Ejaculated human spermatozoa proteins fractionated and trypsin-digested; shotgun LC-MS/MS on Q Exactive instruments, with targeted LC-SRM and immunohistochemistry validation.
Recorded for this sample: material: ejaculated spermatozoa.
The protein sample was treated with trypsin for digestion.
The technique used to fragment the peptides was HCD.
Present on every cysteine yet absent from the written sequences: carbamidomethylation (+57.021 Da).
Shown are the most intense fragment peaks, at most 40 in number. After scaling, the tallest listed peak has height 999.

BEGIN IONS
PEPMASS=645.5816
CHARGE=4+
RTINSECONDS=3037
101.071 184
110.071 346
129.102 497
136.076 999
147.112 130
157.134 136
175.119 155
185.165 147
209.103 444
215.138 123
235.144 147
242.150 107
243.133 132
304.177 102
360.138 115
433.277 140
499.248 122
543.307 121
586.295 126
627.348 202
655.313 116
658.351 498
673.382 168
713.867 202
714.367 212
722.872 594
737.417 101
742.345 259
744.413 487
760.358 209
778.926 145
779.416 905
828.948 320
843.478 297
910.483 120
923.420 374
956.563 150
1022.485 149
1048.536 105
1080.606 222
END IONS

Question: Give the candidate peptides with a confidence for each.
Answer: KQGGSQSSYVLQ(+0.98)TEELVANKQQR (prob. 0.99)

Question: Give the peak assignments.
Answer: Q immonium = 101.071 | Y immonium = 136.076 | y1 = 175.119 | LQ(+0.98)-CO internal = 215.138 | LQ(+0.98) internal = 243.133 | Q(+0.98)TE internal = 360.138 | y9 2+ = 543.307 | b6 = 586.295 | b7-H2O = 655.313 | y11 2+ = 658.351 | y12-H2O 2+ = 713.867 | y12-H2O 2+ iso1 = 714.367 | y12 2+ = 722.872 | b8-H2O = 742.345 | y6 = 744.413 | b8 = 760.358 | y13 2+ = 779.416 | y14 2+ = 828.948 | y7 = 843.478 | y15 2+ = 910.483 | b9 = 923.420 | y8 = 956.563 | b10 = 1022.485

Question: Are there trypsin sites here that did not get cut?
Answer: Yes; the enzyme missed 2, after K1 and K20.

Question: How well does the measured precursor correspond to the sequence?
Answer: The theoretical value, m/z 645.5820, yields a relative error of -0.5 ppm.